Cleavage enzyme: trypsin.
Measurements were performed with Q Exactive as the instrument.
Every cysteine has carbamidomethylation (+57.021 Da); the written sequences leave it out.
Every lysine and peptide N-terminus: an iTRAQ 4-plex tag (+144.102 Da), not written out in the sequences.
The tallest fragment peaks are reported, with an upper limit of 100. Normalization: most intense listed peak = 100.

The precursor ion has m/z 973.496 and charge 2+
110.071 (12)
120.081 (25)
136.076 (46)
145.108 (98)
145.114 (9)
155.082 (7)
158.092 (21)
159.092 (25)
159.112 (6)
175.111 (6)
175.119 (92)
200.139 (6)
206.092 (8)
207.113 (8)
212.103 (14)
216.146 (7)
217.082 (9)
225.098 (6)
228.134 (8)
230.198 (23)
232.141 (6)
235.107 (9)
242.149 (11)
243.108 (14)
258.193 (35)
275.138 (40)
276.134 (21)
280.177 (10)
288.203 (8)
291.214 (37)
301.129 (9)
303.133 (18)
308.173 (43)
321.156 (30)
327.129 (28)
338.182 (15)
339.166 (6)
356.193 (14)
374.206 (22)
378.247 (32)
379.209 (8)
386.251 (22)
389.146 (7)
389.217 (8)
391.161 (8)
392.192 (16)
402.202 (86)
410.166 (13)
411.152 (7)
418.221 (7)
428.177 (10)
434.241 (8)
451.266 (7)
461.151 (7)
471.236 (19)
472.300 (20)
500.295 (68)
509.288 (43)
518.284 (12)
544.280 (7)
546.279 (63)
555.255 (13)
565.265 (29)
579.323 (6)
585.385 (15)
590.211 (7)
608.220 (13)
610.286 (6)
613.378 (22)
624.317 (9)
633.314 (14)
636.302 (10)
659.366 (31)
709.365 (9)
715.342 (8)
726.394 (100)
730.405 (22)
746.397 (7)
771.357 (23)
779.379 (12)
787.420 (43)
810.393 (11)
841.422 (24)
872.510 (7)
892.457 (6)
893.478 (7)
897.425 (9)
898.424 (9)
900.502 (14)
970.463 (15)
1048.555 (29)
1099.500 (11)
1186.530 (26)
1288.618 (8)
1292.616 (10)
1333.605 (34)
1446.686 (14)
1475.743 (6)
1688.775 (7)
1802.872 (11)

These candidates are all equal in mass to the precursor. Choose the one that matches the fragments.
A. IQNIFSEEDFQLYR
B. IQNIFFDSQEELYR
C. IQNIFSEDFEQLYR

Choose A, IQNIFSEEDFQLYR.

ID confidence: 99%
Explained peaks:
120.081  imm F
136.076  imm Y
145.108  intact tag
158.092  y1-NH3
175.119  y1
230.198  a1
258.193  b1
321.156  y2-NH3
338.182  y2
356.193  QNI internal
386.251  b2
389.217  FQL internal
391.161  DFQ internal
434.241  y3-NH3
451.266  y3
461.151  SEED internal
472.300  a3
500.295  b3
579.323  y4
585.385  a4
613.378  b4
709.365  y5-NH3
715.342  y11-NH3^2+
726.394  y5
841.422  y6
970.463  y7
1099.500  y8
1186.530  y9
1333.605  y10
1446.686  y11
1688.775  y13